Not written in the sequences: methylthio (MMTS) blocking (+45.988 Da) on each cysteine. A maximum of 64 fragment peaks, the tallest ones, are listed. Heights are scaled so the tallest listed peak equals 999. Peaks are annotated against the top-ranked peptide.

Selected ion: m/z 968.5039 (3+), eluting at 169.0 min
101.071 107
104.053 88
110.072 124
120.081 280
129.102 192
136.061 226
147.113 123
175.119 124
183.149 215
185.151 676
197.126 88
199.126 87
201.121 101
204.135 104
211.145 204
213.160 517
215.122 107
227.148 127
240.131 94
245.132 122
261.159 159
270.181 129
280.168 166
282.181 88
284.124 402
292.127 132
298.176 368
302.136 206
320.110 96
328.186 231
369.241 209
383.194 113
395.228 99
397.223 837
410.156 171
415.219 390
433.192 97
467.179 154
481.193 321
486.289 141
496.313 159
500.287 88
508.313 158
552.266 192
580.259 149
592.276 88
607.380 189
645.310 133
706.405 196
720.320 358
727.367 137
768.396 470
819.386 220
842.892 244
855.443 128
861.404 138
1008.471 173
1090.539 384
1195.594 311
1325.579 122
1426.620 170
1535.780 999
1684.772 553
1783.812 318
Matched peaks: 147.11 [y1], 204.14 [y2], 1535.78 [y14], 768.40 [y14 2+], 1684.77 [y15], 842.89 [y15 2+], 1090.54 [y20 2+], 213.16 [b2], 328.19 [b3], 415.22 [b4], 129.10 [y1-H2O], 706.41 [b7-H2O], 284.12 [int(VDS-H2O)], 298.18 [int(LPS)], 302.14 [int(VDS)], 395.23 [int(PLPS)], 496.31 [int(PSLVV)], 508.31 [int(PLPSL)], 607.38 [int(PLPSLV)], 645.31 [int(PSLVVC)], 110.07 [immonium H]
Putative peptide: LVDSVPLPSLVVCPPTLTGHWVDEVGK
Assignment confidence: 90%
Modified residues: only the fixed ones
Precursor error: -2.5 ppm
Cleavages seen: 8 of 26
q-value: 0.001
Protein match: B-TFIID TATA-box binding protein associated factor 1 (BTAF1, A0A1D5P1T4)
Position in protein: 1314-1340
Taxon: Gallus gallus
Order taken from the database: L1-V2, V5-L7, P8-V12, P14-V25

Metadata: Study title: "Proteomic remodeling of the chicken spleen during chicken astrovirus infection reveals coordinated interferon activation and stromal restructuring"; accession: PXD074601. Species: Gallus gallus. Experimental condition: strain: specific-pathogen-free White Leghorn; material: spleen; time: 4 days post-infection. The sample was digested using trypsin. Source instrument: Q Exactive.